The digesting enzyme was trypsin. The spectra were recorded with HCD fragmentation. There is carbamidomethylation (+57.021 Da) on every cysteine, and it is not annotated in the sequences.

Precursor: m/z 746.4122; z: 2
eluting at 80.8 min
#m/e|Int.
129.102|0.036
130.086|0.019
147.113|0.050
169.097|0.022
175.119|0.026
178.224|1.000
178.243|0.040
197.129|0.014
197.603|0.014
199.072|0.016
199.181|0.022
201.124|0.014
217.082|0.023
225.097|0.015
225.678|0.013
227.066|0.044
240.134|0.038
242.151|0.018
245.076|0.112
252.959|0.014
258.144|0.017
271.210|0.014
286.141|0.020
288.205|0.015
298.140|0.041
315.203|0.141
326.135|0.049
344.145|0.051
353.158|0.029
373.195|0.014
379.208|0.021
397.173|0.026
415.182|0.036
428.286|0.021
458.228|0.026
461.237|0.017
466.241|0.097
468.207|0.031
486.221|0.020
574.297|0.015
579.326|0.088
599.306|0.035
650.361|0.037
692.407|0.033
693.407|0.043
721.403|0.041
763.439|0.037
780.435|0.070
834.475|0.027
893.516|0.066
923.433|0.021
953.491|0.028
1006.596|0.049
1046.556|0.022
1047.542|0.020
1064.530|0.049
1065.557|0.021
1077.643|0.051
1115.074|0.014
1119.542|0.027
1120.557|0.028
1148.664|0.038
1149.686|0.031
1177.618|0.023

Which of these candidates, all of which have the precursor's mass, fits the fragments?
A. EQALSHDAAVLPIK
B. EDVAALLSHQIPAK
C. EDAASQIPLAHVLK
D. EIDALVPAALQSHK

Choose B, EDVAALLSHQIPAK. b and y ion matches: 2 for A, 16 for B, 2 for C and 1 for D.

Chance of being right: 0.99
Fragment matches: y1-H2O = 129.102, y1-NH3 = 130.086, y1 = 147.113, y2-NH3 = 201.124, a2 = 217.082, b2-H2O = 227.066, int. VAA = 242.151, b2 = 245.076, int. DVA = 286.141, y3 = 315.203, b3-H2O = 326.135, b3 = 344.145, int. SHQ = 353.158, int. HQI = 379.208, b4-H2O = 397.173, b4 = 415.182, y4 = 428.286, a5 = 458.228, int. LSHQ = 466.241, b5-H2O = 468.207, b5 = 486.221, b6 = 599.306, y6 = 693.407, y7 = 780.435, y8 = 893.516, y9 = 1006.596, b10 = 1064.530, y10 = 1077.643, y11 = 1148.664, b11 = 1177.618